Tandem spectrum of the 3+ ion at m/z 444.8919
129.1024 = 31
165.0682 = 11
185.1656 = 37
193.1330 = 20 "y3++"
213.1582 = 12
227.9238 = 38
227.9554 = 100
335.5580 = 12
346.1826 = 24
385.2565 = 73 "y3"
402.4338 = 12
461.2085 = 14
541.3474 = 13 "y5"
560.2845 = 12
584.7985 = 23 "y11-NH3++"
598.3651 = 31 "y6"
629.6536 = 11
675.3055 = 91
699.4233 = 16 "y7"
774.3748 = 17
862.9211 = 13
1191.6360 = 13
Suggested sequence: M(+15.99)QDDKTGGVPIR
Estimated confidence: 0.90
Chemical formula: C54H93N17O20S; Theoretical neutral mass: 1331.6503 Da; Share of listed intensity explained: 28%; Precursor neutral mass: 1331.654 Da

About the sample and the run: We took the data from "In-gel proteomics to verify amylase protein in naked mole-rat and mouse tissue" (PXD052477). Species listed for the study: Mus musculus and Heterocephalus glaber. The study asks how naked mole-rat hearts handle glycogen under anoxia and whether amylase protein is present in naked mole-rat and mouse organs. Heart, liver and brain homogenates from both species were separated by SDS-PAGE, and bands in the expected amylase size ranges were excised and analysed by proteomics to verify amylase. Conditions of this sample: extract: in-gel tryptic digest. For digestion, trypsin was used. These are HCD spectra acquired on Orbitrap Exploris 480.